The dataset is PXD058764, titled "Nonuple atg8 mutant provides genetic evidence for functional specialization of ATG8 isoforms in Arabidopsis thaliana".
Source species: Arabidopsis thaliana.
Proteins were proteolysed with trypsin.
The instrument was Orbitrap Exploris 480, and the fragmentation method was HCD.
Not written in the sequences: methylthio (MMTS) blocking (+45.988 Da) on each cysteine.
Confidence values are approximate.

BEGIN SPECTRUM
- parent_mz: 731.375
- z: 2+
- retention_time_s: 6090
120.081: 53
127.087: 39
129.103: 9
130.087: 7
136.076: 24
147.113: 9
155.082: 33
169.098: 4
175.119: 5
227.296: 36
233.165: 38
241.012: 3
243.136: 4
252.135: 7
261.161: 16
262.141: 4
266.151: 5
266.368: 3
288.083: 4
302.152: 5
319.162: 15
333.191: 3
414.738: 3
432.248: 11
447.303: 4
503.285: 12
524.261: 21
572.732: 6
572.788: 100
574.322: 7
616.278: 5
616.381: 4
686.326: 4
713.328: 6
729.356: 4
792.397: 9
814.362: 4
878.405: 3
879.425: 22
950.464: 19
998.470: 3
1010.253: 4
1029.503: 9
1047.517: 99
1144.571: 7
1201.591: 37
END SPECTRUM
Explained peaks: 572.788 [y12²⁺], 1047.517 [y11], 120.081 [imm(F)], 127.087 [int(GP-CO)], 233.165 [a2], 1201.591 [y13], 155.082 [int(GP)], 879.425 [y9], 524.261 [y11²⁺], 950.464 [y10], 261.161 [b2], 319.162 [y3], 503.285 [y5], 432.248 [y4], 792.397 [y8], 129.103 [y1-H2O], 147.113 [y1], 1029.503 [y11-H2O], 1144.571 [y12], 130.087 [y1-NH3], 252.135 [int(GPP)], 574.322 [y6], 266.151 [int(PPA)], 169.098 [int(PA)], 262.141 [y2]
Candidate sequences: {"FLGPPASSMAALGDK": "firm"}
Modified residues: none; Elemental formula: C65H104N16O20S; Calculated mass: 1460.7334 Da; Bonds covered: 12 of 14; Precursor neutral mass: 1460.735 Da